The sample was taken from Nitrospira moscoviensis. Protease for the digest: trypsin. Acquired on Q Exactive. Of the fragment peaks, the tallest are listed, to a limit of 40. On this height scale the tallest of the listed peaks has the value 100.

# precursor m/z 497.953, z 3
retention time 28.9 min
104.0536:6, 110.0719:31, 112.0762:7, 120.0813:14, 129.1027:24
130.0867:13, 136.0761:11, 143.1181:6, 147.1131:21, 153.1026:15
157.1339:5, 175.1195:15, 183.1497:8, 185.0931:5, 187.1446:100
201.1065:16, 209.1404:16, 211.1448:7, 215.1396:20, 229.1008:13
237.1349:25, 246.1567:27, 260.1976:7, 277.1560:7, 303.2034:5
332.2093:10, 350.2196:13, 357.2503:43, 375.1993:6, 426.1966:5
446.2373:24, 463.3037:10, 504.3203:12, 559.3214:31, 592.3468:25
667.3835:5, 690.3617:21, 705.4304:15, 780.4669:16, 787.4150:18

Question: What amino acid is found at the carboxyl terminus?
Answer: Arginine, written R.

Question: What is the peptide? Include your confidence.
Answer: HVILELPMIAEAR - secure

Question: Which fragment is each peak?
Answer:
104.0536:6 [imm M], 110.0719:31 [imm H], 112.0762:7 [?], 120.0813:14 [?], 129.1027:24 [?]
130.0867:13 [?], 136.0761:11 [?], 143.1181:6 [?], 147.1131:21 [?], 153.1026:15 [?]
157.1339:5 [?], 175.1195:15 [y1], 183.1497:8 [LP-CO internal], 185.0931:5 [?], 187.1446:100 [?]
201.1065:16 [PM-CO internal], 209.1404:16 [a2], 211.1448:7 [LP internal], 215.1396:20 [?], 229.1008:13 [PM internal]
237.1349:25 [b2], 246.1567:27 [y2], 260.1976:7 [?], 277.1560:7 [?], 303.2034:5 [?]
332.2093:10 [b3-H2O], 350.2196:13 [b3], 357.2503:43 [?], 375.1993:6 [y3], 426.1966:5 [?]
446.2373:24 [y4], 463.3037:10 [b4], 504.3203:12 [?], 559.3214:31 [y5], 592.3468:25 [b5]
667.3835:5 [?], 690.3617:21 [y6], 705.4304:15 [b6], 780.4669:16 [?], 787.4150:18 [y7]

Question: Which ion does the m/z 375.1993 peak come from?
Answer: The ion at m/z 375.1993 is y3, corresponding to the last 3 residues (EAR), charge 1+.